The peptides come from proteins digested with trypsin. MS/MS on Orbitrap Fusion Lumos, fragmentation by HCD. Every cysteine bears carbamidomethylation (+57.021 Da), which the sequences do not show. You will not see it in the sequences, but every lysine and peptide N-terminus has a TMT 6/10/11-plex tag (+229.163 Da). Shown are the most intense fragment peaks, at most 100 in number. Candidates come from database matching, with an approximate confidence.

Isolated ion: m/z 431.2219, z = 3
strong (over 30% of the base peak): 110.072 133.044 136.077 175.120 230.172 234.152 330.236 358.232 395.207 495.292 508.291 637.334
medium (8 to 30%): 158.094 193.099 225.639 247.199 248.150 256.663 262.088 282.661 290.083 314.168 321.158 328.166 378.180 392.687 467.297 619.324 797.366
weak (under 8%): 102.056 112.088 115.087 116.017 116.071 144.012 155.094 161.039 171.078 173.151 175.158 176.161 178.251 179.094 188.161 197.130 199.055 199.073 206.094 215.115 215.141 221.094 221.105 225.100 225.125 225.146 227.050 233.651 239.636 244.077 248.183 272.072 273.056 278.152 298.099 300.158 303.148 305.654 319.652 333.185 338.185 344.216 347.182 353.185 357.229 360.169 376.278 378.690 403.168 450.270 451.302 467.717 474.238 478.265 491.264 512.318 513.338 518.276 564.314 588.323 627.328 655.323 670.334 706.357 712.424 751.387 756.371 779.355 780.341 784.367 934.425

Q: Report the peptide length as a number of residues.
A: It has 8 residues.

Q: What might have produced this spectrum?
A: QHCEIGYR
How sure: 99%
Alternatives: -

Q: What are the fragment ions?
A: {"358.232": "b(1)", "110.072": "immonium H", "495.292": "b(2)", "508.291": "y(4)", "395.207": "y(3)", "133.044": "immonium C(cam)", "330.236": "a(1)", "175.120": "y(1)", "230.172": "tag ion", "136.077": "immonium Y", "637.334": "y(5)", "467.297": "a(2)", "797.366": "y(6)", "193.099": "int. GY-CO", "158.094": "y(1)-NH3", "378.180": "y(3)-NH3", "290.083": "int. CE", "248.150": "b(2) 2+", "619.324": "y(5)-H2O", "262.088": "int. CE-CO", "321.158": "y(2)-NH3", "328.166": "b(3) 2+", "392.687": "b(4) 2+", "221.094": "int. GY", "491.264": "y(4)-NH3", "338.185": "y(2)", "784.367": "b(4)", "655.323": "b(3)", "239.636": "b(2)-NH3 2+", "934.425": "y(7)", "298.099": "int. HC", "478.265": "b(2)-NH3", "112.088": "immonium R-NH3", "756.371": "a(4)", "780.341": "y(6)-NH3", "627.328": "a(3)", "403.168": "int. CEI", "102.056": "immonium E", "779.355": "y(6)-H2O", "319.652": "b(3)-NH3 2+", "467.717": "y(7) 2+", "300.158": "int. EIG", "272.072": "int. CE-H2O"}

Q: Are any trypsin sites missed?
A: There are none.

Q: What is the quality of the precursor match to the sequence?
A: The error is +7.5 ppm, given a calculated m/z of 431.2187.

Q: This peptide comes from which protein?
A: Diguanylate cyclase and metal dependent phosphohydrolase (Dhaf_4565, B8FWR8), residues 735 to 742.